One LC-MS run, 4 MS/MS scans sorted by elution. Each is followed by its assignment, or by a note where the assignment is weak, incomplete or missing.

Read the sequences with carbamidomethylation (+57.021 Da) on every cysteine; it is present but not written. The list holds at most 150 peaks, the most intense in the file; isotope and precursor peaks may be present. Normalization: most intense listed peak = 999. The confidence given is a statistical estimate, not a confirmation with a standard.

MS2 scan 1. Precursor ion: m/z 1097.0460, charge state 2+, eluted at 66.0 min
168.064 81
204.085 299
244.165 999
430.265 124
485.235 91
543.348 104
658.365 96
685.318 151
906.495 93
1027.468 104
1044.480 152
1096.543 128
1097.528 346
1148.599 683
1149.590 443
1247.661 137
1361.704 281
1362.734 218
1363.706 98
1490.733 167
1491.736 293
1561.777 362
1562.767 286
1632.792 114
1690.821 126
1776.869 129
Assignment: LSNTSGAAENVGNATFDISVPK selected as M+1
Confidence in the match: 0.99
Modifications: none
Formula: C93H150N26O35
Calculated mass: 2191.0757 Da
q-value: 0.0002
Residues the ladder does not order: L1-T4, S5-G6, G12-A14, T15-F16, S19-V20, P21-K22
Matched peaks: 244.165 is y2; 430.265 is y4; 485.235 is b5-H2O; 543.348 is y5; 658.365 is y6; 685.318 is b8-NH3; 906.495 is y8; 1027.468 is b11-NH3; 1044.480 is b11; 1096.543 is precursor++; 1148.599 is y11; 1247.661 is y12; 1361.704 is y13; 1490.733 is y14; 1491.736 is y14 13C; 1561.777 is y15; 1562.767 is y15 13C; 1632.792 is y16; 1776.869 is y18

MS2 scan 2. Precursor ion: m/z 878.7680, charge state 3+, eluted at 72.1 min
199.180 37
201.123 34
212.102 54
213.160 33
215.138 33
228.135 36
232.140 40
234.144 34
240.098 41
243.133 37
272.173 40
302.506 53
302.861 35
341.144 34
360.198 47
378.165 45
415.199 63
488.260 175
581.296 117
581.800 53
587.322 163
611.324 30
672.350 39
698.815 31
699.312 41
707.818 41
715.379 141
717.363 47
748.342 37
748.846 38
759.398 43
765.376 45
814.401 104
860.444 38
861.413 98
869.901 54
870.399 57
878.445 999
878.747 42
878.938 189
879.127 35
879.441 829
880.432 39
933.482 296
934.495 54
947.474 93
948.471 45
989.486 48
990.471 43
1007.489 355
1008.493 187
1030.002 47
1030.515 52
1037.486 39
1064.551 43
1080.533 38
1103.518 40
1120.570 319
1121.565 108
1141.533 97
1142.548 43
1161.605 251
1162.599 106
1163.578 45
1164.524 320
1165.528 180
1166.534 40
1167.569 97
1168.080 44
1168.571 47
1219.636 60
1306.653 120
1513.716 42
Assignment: KQFGPNPNEEWSVIEYQVQQGR selected as M+1
Confidence in the match: 0.99
Modifications: none
Formula: C117H173N33O37
Calculated mass: 2632.2670 Da
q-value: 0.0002
Residues the ladder does not order: K1-N6, P7-E10, E15-Y16, G21-R22
Matched peaks: 212.102 is PN internal; 213.160 is VI internal; 215.138 is IE-CO internal; 228.135 is QV internal; 232.140 is y2; 243.133 is IE internal; 341.144 is PNE internal; 360.198 is y3; 488.260 is y4; 587.322 is y5; 672.350 is b6; 698.815 is b12-H2O++; 699.312 is b12-NH3++; 707.818 is b12++; 715.379 is y6; 748.342 is b13-H2O++; 748.846 is b13-NH3++; 861.413 is y7-NH3; 869.901 is b15-NH3++; 870.399 is b15-NH3++ 13C; 989.486 is y8-H2O; 990.471 is y8-NH3; 1007.489 is y8; 1008.493 is y8 13C; 1120.570 is y9; 1121.565 is y9 13C; 1141.533 is b10; 1219.636 is y10; 1306.653 is y11; 1513.716 is b13

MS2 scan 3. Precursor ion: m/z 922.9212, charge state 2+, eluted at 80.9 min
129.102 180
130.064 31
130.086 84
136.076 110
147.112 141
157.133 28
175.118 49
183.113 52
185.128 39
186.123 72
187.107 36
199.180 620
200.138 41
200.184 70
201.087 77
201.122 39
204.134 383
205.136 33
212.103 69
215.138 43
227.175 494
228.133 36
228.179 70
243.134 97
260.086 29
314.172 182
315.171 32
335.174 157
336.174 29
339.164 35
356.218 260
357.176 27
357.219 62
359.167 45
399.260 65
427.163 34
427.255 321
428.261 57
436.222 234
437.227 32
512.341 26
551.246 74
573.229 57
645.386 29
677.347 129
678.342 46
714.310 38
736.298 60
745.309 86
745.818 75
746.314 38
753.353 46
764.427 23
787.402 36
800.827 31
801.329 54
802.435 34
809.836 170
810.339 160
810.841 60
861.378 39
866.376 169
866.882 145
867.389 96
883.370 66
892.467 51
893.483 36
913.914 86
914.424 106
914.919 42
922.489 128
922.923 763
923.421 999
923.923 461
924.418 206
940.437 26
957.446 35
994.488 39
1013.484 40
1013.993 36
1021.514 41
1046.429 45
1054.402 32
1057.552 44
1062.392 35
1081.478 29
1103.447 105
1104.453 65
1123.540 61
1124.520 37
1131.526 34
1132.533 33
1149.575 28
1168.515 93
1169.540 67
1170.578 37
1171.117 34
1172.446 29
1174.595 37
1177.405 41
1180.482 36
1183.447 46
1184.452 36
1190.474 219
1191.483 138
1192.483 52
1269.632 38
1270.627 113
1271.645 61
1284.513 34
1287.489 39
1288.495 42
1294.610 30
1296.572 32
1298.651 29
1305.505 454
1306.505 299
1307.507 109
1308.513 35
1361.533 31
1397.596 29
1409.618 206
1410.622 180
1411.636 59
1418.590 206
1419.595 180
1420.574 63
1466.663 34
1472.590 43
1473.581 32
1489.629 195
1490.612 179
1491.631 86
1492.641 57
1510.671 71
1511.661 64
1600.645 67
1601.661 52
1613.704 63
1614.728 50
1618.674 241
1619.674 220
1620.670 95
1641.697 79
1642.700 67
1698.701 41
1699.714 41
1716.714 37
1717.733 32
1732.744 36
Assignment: unknown

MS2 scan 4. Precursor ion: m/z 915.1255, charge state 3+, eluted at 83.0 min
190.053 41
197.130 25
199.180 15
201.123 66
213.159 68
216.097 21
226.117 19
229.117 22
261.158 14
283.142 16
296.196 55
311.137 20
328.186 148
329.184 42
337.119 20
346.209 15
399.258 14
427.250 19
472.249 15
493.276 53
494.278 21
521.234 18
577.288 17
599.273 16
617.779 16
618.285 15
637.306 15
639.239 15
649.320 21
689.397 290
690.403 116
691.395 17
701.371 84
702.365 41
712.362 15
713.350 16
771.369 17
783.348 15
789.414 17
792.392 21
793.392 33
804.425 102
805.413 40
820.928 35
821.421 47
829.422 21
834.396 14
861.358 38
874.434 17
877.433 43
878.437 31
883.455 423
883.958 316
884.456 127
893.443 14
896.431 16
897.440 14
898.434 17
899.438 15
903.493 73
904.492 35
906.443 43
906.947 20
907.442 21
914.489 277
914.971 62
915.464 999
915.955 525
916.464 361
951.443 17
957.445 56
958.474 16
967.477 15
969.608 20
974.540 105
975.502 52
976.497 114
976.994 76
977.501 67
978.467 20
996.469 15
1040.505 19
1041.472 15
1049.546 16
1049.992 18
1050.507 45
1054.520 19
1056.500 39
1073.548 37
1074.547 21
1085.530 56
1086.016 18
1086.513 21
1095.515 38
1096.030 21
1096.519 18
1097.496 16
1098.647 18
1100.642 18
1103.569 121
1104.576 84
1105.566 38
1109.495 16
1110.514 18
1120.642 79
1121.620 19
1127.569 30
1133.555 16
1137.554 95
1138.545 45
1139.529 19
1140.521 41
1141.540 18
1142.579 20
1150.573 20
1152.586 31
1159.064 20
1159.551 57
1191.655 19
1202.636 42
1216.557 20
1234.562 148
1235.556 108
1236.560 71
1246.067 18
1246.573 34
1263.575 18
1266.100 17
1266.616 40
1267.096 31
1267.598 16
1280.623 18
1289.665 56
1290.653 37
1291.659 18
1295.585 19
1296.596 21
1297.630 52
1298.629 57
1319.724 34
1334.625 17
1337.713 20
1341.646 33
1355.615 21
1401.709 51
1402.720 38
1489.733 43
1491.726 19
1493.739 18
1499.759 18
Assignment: unidentified

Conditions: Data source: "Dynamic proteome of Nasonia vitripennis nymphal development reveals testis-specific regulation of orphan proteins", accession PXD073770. Source organism: Nasonia vitripennis. Digestion enzyme: trypsin. Instrument used: Q Exactive HF.